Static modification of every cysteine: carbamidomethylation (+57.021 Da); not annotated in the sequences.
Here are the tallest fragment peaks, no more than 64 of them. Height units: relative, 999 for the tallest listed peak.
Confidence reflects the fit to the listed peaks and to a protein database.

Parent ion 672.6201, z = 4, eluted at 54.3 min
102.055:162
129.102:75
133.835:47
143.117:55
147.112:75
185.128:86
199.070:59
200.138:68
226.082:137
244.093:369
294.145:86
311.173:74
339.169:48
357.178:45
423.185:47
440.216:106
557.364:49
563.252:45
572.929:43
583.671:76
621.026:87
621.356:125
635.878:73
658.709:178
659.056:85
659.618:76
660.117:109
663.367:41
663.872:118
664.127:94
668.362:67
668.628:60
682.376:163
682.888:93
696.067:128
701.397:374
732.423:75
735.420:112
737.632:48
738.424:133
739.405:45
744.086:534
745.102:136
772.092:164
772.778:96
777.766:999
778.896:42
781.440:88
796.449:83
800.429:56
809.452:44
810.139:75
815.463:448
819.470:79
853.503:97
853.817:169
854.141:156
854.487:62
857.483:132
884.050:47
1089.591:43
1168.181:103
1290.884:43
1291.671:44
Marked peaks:
ion	m/z
y1	147.112
y11 2+	682.376
y15 3+	621.026
y16 3+	658.709
y17 3+	701.397
y18 3+	744.086
y19 3+	777.766
y20 3+	815.463
b2	244.093
b3	357.178
y1-H2O	129.102
b2-H2O	226.082
b3-H2O	339.169
b4-H2O	440.216
a1	102.055
prec-NH3 4+	668.362
y15 3+ iso1	621.356
Suggested sequence: ENLTQQLLREVAEYQRNIVSRK, probability 90%
Monoisotopic mass: 2686.4515 Da
Precursor mass error: -0.1 ppm
Cleavages seen: 8 of 21
Order not shown by the fragments: E1-N2, L8-V11, A12-R21

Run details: Species: Homo sapiens. Digestion: trypsin. Which fragmentation method? HCD.